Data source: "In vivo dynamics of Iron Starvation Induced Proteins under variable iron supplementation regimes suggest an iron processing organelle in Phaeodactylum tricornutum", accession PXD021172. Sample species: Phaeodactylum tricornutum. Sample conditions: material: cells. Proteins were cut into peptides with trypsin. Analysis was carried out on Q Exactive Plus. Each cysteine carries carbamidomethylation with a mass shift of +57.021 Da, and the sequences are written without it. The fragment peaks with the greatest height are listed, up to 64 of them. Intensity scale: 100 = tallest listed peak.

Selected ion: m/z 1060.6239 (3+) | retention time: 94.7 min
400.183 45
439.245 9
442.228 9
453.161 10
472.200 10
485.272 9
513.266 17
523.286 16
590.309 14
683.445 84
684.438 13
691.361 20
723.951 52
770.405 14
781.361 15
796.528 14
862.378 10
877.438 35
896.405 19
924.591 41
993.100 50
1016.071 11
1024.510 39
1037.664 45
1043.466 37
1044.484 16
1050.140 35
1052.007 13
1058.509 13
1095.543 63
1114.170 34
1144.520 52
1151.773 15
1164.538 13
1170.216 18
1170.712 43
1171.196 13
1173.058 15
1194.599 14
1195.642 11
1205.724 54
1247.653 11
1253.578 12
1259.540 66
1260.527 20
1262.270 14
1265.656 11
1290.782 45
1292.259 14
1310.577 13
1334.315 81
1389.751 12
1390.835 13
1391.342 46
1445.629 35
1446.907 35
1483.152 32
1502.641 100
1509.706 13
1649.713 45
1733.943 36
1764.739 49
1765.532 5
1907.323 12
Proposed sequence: AAADALSGLALQIRPADVPQALLQIPLALAAK
Confidence in the match: 0.90
Also possible: none
Mods: none
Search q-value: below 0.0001
From protein: PDZ domain-containing protein (PHATRDRAFT_49932, B7GCC8)
Location: 152-183
Species: Phaeodactylum tricornutum
Measured neutral mass: 3178.850 Da
Order taken from the database: A1-A5, L11-I13, R14-V18, P19-L22, P26-K32
Fragment assignments:
| m/z | ion |
|---|---|
| 683.445 | y7 |
| 796.528 | y8 |
| 924.591 | y9 |
| 1037.664 | y10 |
| 1446.907 | y14 |
| 723.951 | y14++ |
| 993.100 | y19++ |
| 1170.216 | y22++ |
| 1205.724 | y23++ |
| 1262.270 | y24++ |
| 1290.782 | y25++ |
| 1334.315 | y26++ |
| 1390.835 | y27++ |
| 400.183 | b5 |
| 513.266 | b6 |
| 770.405 | b9 |
| 1733.943 | b18 |
| 485.272 | a6 |
| 1170.712 | y22++ isotope |